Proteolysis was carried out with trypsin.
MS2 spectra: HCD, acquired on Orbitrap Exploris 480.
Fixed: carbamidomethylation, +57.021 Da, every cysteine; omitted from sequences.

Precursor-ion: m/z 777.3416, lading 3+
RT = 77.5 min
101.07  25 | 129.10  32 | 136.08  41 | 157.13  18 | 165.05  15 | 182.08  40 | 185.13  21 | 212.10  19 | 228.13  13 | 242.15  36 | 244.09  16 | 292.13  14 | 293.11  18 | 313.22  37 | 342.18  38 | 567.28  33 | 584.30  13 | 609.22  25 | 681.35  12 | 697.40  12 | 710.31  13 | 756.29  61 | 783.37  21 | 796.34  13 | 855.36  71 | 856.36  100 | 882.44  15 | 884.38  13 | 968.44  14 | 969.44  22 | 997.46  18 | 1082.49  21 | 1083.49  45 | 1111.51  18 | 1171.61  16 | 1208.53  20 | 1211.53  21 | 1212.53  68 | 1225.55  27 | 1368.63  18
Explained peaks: y1 (182.08); b3 (342.18); b7 (783.37); b8 (882.44); b9 (997.46); b10 (1111.51); b11 (1225.55); y2-H2O (292.13); y2-NH3 (293.11); b11-NH3 (1208.53); internal PNLNQ (567.28); imm. Q (101.07); imm. Y (136.08)
Proposed sequence: MPIPQSEVDNNPNLNQNDQY
Posterior probability: 0.90
Mods: none | Chemical formula: C97H148N28O37S | Precursor mass error: -10.8 ppm | Intensity explained: 30% | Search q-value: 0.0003 | Neutral mass: 2329.003 Da
Looks chimeric with: LAGVENIVFCCNR (2+, m/z 776.37): b2 (185.13); b3 (242.15); b6 (584.30); y4 (609.22); y5 (756.29); y6 (855.36); y7 (968.44); y8 (1082.49); y9 (1211.53)